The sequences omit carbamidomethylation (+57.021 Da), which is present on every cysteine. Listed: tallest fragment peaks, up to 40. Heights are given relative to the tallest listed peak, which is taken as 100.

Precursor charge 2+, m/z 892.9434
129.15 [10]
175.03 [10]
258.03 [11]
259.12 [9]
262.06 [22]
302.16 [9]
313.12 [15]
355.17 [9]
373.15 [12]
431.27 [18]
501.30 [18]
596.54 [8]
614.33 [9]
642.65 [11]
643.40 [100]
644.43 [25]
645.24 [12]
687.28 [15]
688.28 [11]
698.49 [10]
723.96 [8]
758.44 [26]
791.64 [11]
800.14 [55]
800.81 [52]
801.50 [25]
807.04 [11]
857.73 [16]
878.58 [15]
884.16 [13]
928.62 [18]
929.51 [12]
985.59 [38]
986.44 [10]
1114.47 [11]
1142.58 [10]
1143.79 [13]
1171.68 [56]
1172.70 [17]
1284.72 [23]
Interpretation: ATEAQLGEGAVDPDQKR
Confidence: 99%
Competing matches: none found
PTMs: none
Formula: C73H121N23O29
Calculated mass: 1783.8701 Da
Explained intensity: 67%
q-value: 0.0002
Neutral mass: 1783.872 Da
Residues the ladder does not order: A1-T2, G9-V11, P13-D14, Q15-K16
Peak assignments:
129.15 [10] (?)
175.03 [10] (y1)
258.03 [11] (?)
259.12 [9] (?)
262.06 [22] (?)
302.16 [9] (b3)
313.12 [15] (?)
355.17 [9] (b4-H2O)
373.15 [12] (b4)
431.27 [18] (y3)
501.30 [18] (b5)
596.54 [8] (b6-H2O)
614.33 [9] (b6)
642.65 [11] (?)
643.40 [100] (y5)
644.43 [25] (y5 M+1)
645.24 [12] (?)
687.28 [15] (?)
688.28 [11] (?)
698.49 [10] (?)
723.96 [8] (?)
758.44 [26] (y6)
791.64 [11] (?)
800.14 [55] (b8)
800.81 [52] (?)
801.50 [25] (?)
807.04 [11] (y15++)
857.73 [16] (y16++ or y7)
878.58 [15] (?)
884.16 [13] (precursor-H2O++)
928.62 [18] (y8 or b10)
929.51 [12] (?)
985.59 [38] (y9)
986.44 [10] (y9 M+1)
1114.47 [11] (y10)
1142.58 [10] (b12)
1143.79 [13] (?)
1171.68 [56] (y11)
1172.70 [17] (y11 M+1)
1284.72 [23] (y12)

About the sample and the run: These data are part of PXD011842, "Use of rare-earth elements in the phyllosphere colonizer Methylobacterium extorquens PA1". Organism(s): Methylorubrum extorquens PA1. Sample details: strain: PA1; material: bacterial cells. Proteins were cut into peptides with trypsin. Spectra were recorded on Orbitrap Fusion using HCD fragmentation. Low-resolution MS/MS; allow 0.5 m/z on fragment masses.